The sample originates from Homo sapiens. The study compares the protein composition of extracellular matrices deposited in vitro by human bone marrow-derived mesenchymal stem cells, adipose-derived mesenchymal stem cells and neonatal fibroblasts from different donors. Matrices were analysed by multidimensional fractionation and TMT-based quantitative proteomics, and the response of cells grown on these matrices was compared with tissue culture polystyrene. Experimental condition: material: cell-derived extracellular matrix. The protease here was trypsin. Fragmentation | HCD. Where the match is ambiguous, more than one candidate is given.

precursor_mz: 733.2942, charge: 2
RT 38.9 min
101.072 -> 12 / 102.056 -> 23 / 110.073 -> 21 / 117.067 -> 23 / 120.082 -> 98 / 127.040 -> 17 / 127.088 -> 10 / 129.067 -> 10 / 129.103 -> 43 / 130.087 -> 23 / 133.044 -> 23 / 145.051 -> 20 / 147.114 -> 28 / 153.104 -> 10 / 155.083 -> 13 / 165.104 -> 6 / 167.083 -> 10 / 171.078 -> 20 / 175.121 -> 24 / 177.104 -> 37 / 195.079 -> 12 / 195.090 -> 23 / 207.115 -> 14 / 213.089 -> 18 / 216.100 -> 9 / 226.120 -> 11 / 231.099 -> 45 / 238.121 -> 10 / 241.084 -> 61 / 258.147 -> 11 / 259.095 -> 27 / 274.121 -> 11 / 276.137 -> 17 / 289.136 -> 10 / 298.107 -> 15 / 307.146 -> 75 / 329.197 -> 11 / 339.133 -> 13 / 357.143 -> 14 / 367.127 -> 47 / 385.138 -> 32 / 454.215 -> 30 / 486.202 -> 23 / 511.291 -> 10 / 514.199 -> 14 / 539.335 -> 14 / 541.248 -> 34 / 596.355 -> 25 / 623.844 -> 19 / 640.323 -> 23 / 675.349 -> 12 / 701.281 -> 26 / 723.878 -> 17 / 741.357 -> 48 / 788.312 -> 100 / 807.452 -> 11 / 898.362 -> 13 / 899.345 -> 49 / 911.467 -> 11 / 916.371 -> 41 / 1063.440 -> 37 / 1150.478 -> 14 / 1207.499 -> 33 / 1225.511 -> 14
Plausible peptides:
1. EEGSFQSC[Carbamidomethyl]SFC[Carbamidomethyl]K (near certain)
Modifications: carbamidomethylation on C8 and carbamidomethylation on C11
Chemical formula: C60H88N16O23S2
Theoretical neutral mass: 1464.5650 Da
Cleavages seen: 10 of 11
From protein: Gremlin-1 (GREM1, O60565)
Position in protein: 134-145
Order taken from the database: none
Labelled peaks:
101.072 -> 12 imm. Q / 102.056 -> 23 a1 / 110.073 -> 21 unassigned / 117.067 -> 23 unassigned / 120.082 -> 98 imm. F / 127.040 -> 17 unassigned / 127.088 -> 10 unassigned / 129.067 -> 10 unassigned / 129.103 -> 43 y1-H2O / 130.087 -> 23 y1-NH3 / 133.044 -> 23 imm. C(cam) / 145.051 -> 20 unassigned / 147.114 -> 28 y1 / 153.104 -> 10 unassigned / 155.083 -> 13 unassigned / 165.104 -> 6 unassigned / 167.083 -> 10 unassigned / 171.078 -> 20 unassigned / 175.121 -> 24 unassigned / 177.104 -> 37 unassigned / 195.079 -> 12 unassigned / 195.090 -> 23 unassigned / 207.115 -> 14 unassigned / 213.089 -> 18 unassigned / 216.100 -> 9 internal-QS / 226.120 -> 11 unassigned / 231.099 -> 45 a2 / 238.121 -> 10 unassigned / 241.084 -> 61 b2-H2O / 258.147 -> 11 unassigned / 259.095 -> 27 b2 / 274.121 -> 11 unassigned / 276.137 -> 17 internal-FQ / 289.136 -> 10 y2-H2O / 298.107 -> 15 b3-H2O / 307.146 -> 75 y2 / 329.197 -> 11 unassigned / 339.133 -> 13 unassigned / 357.143 -> 14 unassigned / 367.127 -> 47 unassigned / 385.138 -> 32 b4-H2O / 454.215 -> 30 y3 / 486.202 -> 23 unassigned / 511.291 -> 10 unassigned / 514.199 -> 14 unassigned / 539.335 -> 14 unassigned / 541.248 -> 34 y4 / 596.355 -> 25 unassigned / 623.844 -> 19 unassigned / 640.323 -> 23 unassigned / 675.349 -> 12 unassigned / 701.281 -> 26 y5 / 723.878 -> 17 unassigned / 741.357 -> 48 unassigned / 788.312 -> 100 y6 / 807.452 -> 11 unassigned / 898.362 -> 13 y7-H2O / 899.345 -> 49 y7-NH3 / 911.467 -> 11 unassigned / 916.371 -> 41 y7 / 1063.440 -> 37 y8 / 1150.478 -> 14 y9 / 1207.499 -> 33 y10 / 1225.511 -> 14 unassigned